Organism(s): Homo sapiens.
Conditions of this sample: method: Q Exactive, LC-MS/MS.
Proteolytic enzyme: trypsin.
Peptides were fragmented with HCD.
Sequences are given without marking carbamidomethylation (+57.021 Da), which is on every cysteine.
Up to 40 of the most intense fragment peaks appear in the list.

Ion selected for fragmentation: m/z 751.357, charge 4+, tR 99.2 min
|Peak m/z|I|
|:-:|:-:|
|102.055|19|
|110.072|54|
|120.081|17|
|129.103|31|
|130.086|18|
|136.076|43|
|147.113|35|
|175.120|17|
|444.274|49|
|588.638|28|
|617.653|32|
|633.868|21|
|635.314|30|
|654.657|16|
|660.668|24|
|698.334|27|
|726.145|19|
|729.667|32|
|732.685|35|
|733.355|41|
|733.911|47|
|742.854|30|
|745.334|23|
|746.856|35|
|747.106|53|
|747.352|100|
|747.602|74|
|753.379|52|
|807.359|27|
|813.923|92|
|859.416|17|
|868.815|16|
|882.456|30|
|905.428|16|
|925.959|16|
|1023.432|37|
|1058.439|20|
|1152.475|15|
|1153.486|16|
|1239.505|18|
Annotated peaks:
mz,ion
102.055,immonium E
110.072,immonium H
136.076,immonium Y
175.120,y1
444.274,y8^2+
588.638,y15^3+
617.653,y16^3+
633.868,y11^2+
660.668,y17^3+
732.685,y19^3+
733.911,y13^2+
746.856,parent-H2O^4+
747.106,parent-NH3^4+
747.352,parent-NH3^4+ 13C
747.602,parent-NH3^4+ 13C2
807.359,b7
813.923,y14^2+
882.456,y15^2+
925.959,y16^2+
1023.432,b9
1058.439,b18^2+
1152.475,b10
1153.486,b10 13C
1239.505,b11
Potential peptides:
1. RSIGYDDTDESHCAEHIESRTLAIAR: strong, 90%
Elemental formula: C123H196N40O46S
Calculated mass: 3001.3948 Da
Share of listed intensity explained: 68%
Bonds covered: 9 of 25